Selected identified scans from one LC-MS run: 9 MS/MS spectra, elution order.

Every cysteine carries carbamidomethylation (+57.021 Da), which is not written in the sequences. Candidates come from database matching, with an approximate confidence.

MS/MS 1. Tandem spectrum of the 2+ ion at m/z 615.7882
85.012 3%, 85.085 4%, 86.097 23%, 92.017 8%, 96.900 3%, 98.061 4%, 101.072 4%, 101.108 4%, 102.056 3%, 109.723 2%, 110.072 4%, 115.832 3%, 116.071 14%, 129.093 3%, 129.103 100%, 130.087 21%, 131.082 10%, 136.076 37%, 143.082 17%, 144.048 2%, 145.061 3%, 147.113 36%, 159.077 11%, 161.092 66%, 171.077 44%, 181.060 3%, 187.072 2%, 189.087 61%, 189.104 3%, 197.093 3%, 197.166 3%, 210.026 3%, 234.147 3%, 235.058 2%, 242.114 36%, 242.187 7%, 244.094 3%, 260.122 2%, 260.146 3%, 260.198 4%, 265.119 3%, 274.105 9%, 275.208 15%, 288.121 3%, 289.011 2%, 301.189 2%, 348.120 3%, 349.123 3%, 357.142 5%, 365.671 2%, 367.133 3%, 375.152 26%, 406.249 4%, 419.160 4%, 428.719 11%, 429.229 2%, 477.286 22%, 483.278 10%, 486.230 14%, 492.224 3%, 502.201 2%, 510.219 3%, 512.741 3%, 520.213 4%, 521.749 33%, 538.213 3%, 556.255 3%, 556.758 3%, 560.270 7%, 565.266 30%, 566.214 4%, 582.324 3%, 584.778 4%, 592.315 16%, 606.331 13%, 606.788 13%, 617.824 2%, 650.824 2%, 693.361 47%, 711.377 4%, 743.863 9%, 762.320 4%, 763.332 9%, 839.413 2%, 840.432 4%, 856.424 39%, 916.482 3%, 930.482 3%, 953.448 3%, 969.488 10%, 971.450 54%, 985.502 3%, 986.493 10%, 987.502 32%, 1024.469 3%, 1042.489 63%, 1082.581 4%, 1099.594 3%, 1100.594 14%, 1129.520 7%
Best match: TSADYTDAMKK
Estimated probability: 99%
Next best: n/a
Peak labels: 101.108 imm(K), 129.103 y1-H2O+, 130.087 y1-NH3+, 131.082 internal-SA-CO, 136.076 imm(Y), 147.113 y1+, 159.077 internal-SA, 161.092 a2+, 171.077 b2-H2O+, 187.072 internal-AD, 189.087 b2+, 242.114 b3-H2O+, 260.122 b3+, 265.119 internal-YT, 274.105 internal-SAD, 275.208 y2+, 288.121 internal-TDA, 357.142 b4-H2O+, 375.152 b4+, 406.249 y3+, 419.160 internal-TDAM, 428.719 y7++, 477.286 y4+, 486.230 y8++, 510.219 a5+, 512.741 y9-H2O++, 521.749 y9++, 538.213 b5+, 556.255 y10-H2O++, 556.758 y10-H2O++ isotope, 565.266 y10++, 592.315 y5+, 606.788 precursor-H2O++, 693.361 y6+, 856.424 y7+, 953.448 y8-H2O+, 971.450 y8+, 1042.489 y9+, 1129.520 y10+

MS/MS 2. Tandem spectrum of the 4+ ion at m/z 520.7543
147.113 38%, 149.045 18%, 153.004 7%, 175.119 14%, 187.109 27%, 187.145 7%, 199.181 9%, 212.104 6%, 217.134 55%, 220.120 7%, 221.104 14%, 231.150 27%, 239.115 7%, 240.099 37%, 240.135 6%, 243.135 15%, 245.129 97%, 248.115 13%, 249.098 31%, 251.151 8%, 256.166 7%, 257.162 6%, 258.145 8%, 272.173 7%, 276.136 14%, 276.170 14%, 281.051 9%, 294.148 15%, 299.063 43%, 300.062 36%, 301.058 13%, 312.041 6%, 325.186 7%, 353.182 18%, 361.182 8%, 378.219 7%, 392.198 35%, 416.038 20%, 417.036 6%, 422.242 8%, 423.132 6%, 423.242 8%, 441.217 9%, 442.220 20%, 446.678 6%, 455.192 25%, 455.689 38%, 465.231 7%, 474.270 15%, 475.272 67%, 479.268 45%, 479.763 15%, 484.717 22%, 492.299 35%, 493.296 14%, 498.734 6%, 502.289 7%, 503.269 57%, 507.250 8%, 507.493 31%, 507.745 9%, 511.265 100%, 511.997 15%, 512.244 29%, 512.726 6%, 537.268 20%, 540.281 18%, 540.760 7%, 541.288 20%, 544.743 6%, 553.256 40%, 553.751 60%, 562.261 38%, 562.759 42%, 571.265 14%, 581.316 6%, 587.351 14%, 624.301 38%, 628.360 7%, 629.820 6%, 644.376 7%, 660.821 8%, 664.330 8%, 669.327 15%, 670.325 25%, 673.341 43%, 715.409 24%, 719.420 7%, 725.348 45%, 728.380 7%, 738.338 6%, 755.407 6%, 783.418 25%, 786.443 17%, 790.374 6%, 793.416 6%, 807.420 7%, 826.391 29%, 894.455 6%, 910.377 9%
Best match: QHSSSREDLTLTTSDFQK
Estimated probability: 90%
Next best: n/a
Peak labels: 147.113 y1+, 248.115 b2-H2O+, 249.098 b2-NH3+, 257.162 y2-H2O+, 258.145 y2-NH3+, 422.242 y3+, 455.192 b8-H2O++, 455.689 b8-NH3++, 537.268 y4+, 562.261 b10-H2O++, 562.759 b10-NH3++, 571.265 b10++, 624.301 y5+, 669.327 b12-H2O++, 725.348 y6+, 826.391 y7+

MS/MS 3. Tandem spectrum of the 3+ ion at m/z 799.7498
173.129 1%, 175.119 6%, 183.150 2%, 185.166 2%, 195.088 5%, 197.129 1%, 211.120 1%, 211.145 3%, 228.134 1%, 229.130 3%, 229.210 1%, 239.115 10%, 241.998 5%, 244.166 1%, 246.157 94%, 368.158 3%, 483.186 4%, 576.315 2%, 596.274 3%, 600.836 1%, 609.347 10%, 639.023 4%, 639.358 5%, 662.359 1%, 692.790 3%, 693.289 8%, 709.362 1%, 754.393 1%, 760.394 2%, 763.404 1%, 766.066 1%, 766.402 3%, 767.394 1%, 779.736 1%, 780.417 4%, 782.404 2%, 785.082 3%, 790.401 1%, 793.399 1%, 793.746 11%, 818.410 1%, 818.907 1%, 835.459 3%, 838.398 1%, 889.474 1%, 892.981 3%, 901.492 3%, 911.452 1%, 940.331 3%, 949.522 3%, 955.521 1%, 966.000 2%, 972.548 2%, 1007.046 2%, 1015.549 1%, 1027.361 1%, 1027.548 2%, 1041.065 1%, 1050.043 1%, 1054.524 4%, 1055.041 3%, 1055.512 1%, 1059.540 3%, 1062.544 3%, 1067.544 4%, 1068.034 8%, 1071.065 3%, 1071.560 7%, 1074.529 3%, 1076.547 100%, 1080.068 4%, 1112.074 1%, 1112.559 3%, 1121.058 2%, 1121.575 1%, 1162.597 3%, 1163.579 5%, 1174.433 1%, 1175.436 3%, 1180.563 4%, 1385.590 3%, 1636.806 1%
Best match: THEDILENLDARRFQVVDAR
Estimated probability: 99%
Next best: n/a
Peak labels: 175.119 y1+, 211.120 a2+, 228.134 internal-NL, 229.130 y2-NH3+, 239.115 b2+, 246.157 y2+, 368.158 b3+, 483.186 b4+, 596.274 b5+, 600.836 y10-NH3++, 609.347 y10++, 709.362 b6+, 766.066 y19+++, 780.417 y13++, 782.404 b13++, 793.746 precursor-H2O+++, 838.398 b7+, 892.981 y15-NH3++, 901.492 y15++, 911.452 b15-NH3++, 949.522 y16-NH3++, 972.548 y8-H2O+, 1007.046 y17-NH3++, 1015.549 y17++, 1067.544 b18-H2O++, 1068.034 b18-NH3++, 1071.065 y18-H2O++, 1071.560 y18-NH3++, 1076.547 b18++, 1080.068 y18++, 1112.074 b19++, 1180.563 b10+

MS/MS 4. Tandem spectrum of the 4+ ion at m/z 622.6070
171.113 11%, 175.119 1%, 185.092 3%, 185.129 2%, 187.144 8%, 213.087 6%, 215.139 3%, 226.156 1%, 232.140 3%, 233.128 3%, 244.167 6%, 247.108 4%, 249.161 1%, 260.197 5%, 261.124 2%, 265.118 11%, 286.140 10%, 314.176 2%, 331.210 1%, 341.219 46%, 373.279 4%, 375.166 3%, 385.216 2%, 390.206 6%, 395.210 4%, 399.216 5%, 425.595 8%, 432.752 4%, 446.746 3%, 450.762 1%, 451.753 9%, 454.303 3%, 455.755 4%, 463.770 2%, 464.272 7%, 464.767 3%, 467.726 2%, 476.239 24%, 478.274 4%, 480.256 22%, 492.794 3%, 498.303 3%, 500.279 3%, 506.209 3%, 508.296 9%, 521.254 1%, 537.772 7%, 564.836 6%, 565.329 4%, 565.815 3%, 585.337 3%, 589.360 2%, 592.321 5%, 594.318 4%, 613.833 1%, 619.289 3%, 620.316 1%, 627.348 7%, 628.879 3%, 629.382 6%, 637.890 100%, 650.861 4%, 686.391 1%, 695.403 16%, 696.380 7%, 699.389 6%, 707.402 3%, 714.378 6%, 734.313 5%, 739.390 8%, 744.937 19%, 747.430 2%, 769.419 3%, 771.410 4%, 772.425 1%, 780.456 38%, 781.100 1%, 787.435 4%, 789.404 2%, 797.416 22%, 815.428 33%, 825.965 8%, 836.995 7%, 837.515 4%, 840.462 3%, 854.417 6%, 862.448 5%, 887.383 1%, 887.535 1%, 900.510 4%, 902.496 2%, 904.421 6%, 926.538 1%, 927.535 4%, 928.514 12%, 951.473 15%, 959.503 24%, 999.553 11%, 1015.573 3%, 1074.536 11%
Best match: VRELESTIAVDPGNRGIGHLLLK
Estimated probability: 99%
Next best: n/a
Peak labels: 185.092 internal-DP-CO, 185.129 internal-IA, 187.144 y3++, 213.087 internal-DP, 215.139 internal-TI, 260.197 y2+, 314.176 b5++, 373.279 y3+, 385.216 b3+, 399.216 b7-H2O++, 425.595 y12+++, 455.755 b8-H2O++, 464.767 b8++, 498.303 b4+, 500.279 b9++, 589.360 y11++, 627.348 b5+, 629.382 y12-NH3++, 637.890 y12++, 686.391 y13-H2O++, 695.403 y13++, 696.380 b6-H2O+, 714.378 b6+, 744.937 y14++, 780.456 y15++, 781.100 b22+++, 787.435 a7+, 797.416 b7-H2O+, 815.428 b7+, 836.995 y16++, 887.535 y17++, 928.514 b8+, 999.553 b9+
Further peaks fit a co-eluting peptide: GLDPYNMLPPK, 2+, precursor 622.82. Ions: 171.113 b2+, 244.167 y2+, 286.140 b3+, 341.219 y3+, 454.303 y4+, 699.389 y6+, 862.448 y7+, 904.421 b8+, 959.503 y8+, 1074.536 y9+

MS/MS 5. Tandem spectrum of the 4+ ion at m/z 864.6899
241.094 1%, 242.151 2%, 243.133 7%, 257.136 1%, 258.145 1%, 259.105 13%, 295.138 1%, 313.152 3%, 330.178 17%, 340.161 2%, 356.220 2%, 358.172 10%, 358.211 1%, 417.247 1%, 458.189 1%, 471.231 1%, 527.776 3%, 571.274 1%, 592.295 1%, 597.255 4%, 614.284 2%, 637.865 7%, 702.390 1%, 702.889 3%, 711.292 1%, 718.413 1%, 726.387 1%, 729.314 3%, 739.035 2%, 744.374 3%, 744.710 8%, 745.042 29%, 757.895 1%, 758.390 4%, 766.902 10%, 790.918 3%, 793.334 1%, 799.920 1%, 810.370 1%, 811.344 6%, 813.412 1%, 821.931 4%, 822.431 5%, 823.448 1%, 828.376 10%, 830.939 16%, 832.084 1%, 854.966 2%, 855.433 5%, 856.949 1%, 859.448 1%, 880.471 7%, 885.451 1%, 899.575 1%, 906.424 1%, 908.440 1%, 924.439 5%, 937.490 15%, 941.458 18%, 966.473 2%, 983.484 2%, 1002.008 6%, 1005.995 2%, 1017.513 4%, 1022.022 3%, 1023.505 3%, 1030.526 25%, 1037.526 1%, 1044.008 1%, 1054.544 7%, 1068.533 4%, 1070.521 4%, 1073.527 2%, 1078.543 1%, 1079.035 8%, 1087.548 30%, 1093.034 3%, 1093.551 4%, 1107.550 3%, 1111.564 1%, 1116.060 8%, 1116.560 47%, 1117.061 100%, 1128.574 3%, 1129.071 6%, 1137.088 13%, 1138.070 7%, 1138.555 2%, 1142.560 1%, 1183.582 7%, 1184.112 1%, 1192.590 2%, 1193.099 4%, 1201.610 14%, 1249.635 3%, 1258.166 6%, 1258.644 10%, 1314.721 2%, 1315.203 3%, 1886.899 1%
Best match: AGLENEDVIIEVNGENVQEEPYDRVVERIK
Estimated probability: 99%
Next best: n/a
Peak labels: 242.151 b3+, 243.133 internal-LE, 356.220 internal-IIE, 458.189 internal-NEDV, 597.255 b6-NH3+, 614.284 b6+, 637.865 y10++, 702.390 y11++, 711.292 b7-H2O+, 729.314 b7+, 757.895 y12-H2O++, 758.390 y19+++, 766.902 y12++, 810.370 b8-H2O+, 811.344 b8-NH3+, 821.931 y13-H2O++, 822.431 y13-NH3++, 828.376 b8+, 830.939 y13++, 880.471 y14++, 899.575 y7+, 924.439 b9-NH3+, 937.490 y15++, 941.458 b9+, 1002.008 y16++, 1022.022 y17-NH3++, 1030.526 y17++, 1037.526 b10-NH3+, 1054.544 b10+, 1078.543 y18-H2O++, 1079.035 y18-NH3++, 1087.548 y18++, 1128.574 y19-NH3++, 1129.071 y19-NH3++ isotope, 1137.088 y19++, 1183.582 b11+, 1192.590 y20-H2O++, 1193.099 y20-NH3++, 1201.610 y20++, 1249.635 y21-NH3++, 1258.166 y21++

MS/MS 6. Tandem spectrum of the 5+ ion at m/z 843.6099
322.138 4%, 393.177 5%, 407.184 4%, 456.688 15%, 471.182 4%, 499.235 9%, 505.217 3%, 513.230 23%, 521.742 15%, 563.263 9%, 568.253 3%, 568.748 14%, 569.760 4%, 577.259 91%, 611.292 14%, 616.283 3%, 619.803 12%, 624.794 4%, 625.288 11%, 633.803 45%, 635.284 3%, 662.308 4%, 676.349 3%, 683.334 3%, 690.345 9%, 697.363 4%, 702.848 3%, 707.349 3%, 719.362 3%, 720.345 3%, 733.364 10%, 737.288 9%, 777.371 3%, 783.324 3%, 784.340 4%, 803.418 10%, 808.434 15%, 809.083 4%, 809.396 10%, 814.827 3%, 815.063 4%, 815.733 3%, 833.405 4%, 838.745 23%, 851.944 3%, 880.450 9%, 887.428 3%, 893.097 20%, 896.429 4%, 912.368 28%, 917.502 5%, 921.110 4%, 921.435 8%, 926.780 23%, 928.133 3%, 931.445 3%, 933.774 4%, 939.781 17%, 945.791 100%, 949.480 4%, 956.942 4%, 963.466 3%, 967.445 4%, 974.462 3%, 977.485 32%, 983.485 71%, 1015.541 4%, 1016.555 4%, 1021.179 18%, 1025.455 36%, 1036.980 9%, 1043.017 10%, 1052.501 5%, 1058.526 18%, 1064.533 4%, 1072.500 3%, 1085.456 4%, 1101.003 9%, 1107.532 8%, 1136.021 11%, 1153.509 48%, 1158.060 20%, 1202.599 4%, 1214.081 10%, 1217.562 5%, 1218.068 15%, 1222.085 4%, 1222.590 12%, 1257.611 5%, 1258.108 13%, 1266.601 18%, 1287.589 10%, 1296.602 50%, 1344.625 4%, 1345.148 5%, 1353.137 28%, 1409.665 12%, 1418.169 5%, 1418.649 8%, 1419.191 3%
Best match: WM(ox)HPSQELQIIGTYAQTEMGHGTHLRGLETTATYDPK
Estimated probability: 98%
Next best: n/a
Peak labels: 322.138 internal-GTY, 393.177 internal-GTYA, 407.184 b3-CH4SO+, 456.688 b7++, 471.182 b3+, 513.230 b8++, 568.253 b9-H2O++, 568.748 b9-NH3++, 577.259 b9++, 624.794 b10-H2O++, 625.288 b10-NH3++, 633.803 b10++, 676.349 y12++, 683.334 internal-PSQELQ, 690.345 b11++, 777.371 y7-H2O+, 783.324 b6+, 815.063 y22+++, 838.745 y23+++, 851.944 y15++, 880.450 y16++, 893.097 y24+++, 896.429 y8+, 912.368 b7+, 926.780 y25+++, 945.791 y26+++, 977.485 y18++, 983.485 y27+++, 1021.179 y28+++, 1025.455 b8+, 1043.017 y19++, 1107.532 y20++, 1153.509 b9+, 1158.060 y21++, 1202.599 b10-CH4SO+, 1222.085 y22++, 1222.590 y22++ isotope, 1257.611 y23++, 1258.108 y23++ isotope, 1266.601 b10+, 1409.665 y26-NH3++, 1418.169 y26++

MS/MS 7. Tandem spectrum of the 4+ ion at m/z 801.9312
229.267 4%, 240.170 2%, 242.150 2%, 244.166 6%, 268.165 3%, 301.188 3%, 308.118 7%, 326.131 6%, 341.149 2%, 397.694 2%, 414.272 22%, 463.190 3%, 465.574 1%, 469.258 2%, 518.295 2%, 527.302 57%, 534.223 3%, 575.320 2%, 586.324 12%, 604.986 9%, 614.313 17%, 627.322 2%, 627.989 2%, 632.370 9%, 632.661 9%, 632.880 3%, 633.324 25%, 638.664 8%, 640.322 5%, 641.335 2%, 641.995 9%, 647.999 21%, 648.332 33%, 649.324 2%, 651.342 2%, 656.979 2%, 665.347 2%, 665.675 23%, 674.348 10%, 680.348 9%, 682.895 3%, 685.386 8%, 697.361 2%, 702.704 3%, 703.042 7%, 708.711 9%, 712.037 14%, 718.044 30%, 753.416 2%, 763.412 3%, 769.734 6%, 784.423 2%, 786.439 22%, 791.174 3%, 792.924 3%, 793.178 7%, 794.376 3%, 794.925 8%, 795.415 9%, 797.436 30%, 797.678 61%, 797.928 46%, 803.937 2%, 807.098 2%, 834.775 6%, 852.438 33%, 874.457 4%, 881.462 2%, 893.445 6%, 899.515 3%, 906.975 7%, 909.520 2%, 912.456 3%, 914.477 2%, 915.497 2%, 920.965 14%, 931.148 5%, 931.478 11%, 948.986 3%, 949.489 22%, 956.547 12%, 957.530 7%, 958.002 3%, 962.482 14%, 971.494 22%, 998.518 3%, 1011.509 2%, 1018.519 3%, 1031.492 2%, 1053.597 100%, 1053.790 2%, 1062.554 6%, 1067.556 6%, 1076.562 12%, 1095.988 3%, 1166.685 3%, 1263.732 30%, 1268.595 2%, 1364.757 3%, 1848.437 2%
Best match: HGMHAFIVPIRSLEDHTPLPGITVGDIGPK
Estimated probability: 99%
Next best: n/a
Peak labels: 244.166 y2+, 268.165 internal-LPG, 301.188 y3+, 308.118 b3-H2O+, 326.131 b3+, 341.149 b6++, 397.694 b7++, 414.272 y4+, 463.190 b4+, 469.258 internal-HAFI, 518.295 y11-H2O++, 527.302 y11++, 534.223 b5+, 586.324 y6+, 614.313 b16+++, 632.370 y13++, 647.999 b17+++, 648.332 b17+++ isotope, 665.347 b12-NH3++, 680.348 b18+++, 682.895 y14++, 685.386 y7+, 718.044 b19+++, 753.416 y28++++, 786.439 y8+, 794.376 b7+, 794.925 b14++, 797.436 precursor-H2O++++, 797.678 precursor-NH3++++, 797.928 precursor-NH3++++ isotope, 807.098 b22+++, 852.438 b15++, 893.445 b8+, 899.515 y9+, 912.456 b16-NH3++, 920.965 b16++, 931.148 b26+++, 931.478 b26+++ isotope, 956.547 y10+, 962.482 b17-H2O++, 971.494 b17++, 1011.509 b18-NH3++, 1053.597 y11+, 1067.556 b19-H2O++, 1076.562 b19++, 1166.685 y12+, 1263.732 y13+

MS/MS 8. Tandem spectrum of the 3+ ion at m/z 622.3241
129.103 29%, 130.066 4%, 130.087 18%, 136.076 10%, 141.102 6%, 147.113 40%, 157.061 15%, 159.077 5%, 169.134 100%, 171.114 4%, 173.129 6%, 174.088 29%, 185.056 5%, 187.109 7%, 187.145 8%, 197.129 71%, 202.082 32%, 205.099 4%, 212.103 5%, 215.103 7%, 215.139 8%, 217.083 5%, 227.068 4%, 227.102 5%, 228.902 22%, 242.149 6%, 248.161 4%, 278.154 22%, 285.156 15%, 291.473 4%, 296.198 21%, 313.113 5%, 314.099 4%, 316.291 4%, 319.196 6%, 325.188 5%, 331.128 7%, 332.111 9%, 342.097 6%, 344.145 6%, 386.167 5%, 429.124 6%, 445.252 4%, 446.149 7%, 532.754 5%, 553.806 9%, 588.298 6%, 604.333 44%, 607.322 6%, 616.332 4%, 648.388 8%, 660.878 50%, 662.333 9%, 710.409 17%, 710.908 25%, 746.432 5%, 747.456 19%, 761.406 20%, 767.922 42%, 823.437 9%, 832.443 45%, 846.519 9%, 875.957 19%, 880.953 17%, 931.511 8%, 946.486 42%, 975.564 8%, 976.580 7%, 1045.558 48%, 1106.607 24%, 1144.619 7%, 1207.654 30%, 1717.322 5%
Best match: NSEDVLTMEVVRTIMK
Estimated probability: 99%
Next best: n/a
Peak labels: 129.103 y1-H2O+, 130.087 y1-NH3+, 147.113 y1+, 174.088 a2+, 185.056 b2-NH3+, 187.109 internal-DV-CO, 187.145 internal-LT-CO, 197.129 internal-LT-H2O, 202.082 b2+, 215.103 internal-DV, 215.139 internal-LT, 217.083 internal-SE, 278.154 y2+, 313.113 b3-H2O+, 314.099 b3-NH3+, 331.128 b3+, 332.111 internal-SED, 344.145 internal-EDV, 429.124 b4-NH3+, 445.252 internal-VLTM, 446.149 b4+, 553.806 y9++, 604.333 y10++, 648.388 y5+, 660.878 y11++, 710.409 y12++, 710.908 y12++ isotope, 747.456 y6+, 767.922 y13++, 823.437 y14-H2O++, 832.443 y14++, 846.519 y7+, 875.957 y15++, 975.564 y8+, 1106.607 y9+, 1207.654 y10+

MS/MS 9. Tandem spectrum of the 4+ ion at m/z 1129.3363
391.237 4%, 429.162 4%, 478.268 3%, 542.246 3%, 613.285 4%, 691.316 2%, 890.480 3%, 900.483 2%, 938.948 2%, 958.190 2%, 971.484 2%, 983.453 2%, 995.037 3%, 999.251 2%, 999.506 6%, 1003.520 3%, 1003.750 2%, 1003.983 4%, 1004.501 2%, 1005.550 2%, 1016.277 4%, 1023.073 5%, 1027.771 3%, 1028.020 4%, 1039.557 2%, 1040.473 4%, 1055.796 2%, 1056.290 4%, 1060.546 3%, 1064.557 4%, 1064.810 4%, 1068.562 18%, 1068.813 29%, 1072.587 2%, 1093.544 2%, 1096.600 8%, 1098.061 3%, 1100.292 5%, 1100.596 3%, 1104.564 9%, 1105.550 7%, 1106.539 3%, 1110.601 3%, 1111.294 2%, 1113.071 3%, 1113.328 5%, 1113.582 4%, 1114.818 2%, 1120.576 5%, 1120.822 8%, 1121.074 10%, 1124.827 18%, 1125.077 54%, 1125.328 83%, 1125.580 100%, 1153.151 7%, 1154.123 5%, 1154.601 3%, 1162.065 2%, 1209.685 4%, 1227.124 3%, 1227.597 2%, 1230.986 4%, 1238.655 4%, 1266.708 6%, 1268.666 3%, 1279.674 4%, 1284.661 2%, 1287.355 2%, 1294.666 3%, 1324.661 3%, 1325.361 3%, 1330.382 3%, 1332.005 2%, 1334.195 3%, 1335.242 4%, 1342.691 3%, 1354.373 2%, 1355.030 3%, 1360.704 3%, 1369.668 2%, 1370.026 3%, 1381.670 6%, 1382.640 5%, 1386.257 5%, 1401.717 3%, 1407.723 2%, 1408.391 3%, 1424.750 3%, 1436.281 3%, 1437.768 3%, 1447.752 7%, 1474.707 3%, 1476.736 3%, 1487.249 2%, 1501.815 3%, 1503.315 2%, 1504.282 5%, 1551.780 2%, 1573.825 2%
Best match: QDPLSHFNMDTLLMTTHNLLFGGTETVGTTLRHAFLILMK
Estimated probability: 90%
Next best: n/a
Peak labels: 391.237 y3+, 478.268 y8-NH3++, 691.316 b12-H2O++, 890.480 y24+++, 983.453 b17-NH3++, 1023.073 y19++, 1040.473 b18-NH3++, 1068.562 y38++++, 1068.813 y38++++ isotope, 1096.600 y20++, 1110.601 y30+++, 1124.827 precursor-H2O++++, 1125.077 precursor-NH3++++, 1125.328 precursor-NH3++++ isotope, 1125.580 precursor-NH3++++ 2nd isotope, 1153.151 y21++, 1162.065 b20++, 1209.685 y22++, 1266.708 y23++, 1279.674 y34+++, 1325.361 y35+++, 1335.242 y24++, 1354.373 y36+++, 1436.281 y26++, 1501.815 y27++

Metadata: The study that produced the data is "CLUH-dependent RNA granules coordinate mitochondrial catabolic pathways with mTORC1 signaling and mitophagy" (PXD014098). The sample originates from Mus musculus. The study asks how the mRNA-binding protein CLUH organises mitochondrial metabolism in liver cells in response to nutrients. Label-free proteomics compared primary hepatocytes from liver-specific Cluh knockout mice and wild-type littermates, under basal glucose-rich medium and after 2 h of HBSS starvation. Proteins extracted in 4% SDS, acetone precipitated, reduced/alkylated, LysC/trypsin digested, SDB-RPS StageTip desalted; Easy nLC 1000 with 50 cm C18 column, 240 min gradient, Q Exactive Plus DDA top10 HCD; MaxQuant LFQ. The sample: material: primary hepatocytes; genotype: liver-specific Cluh knockout. For digestion, trypsin was used. Ion dissociation was performed by HCD.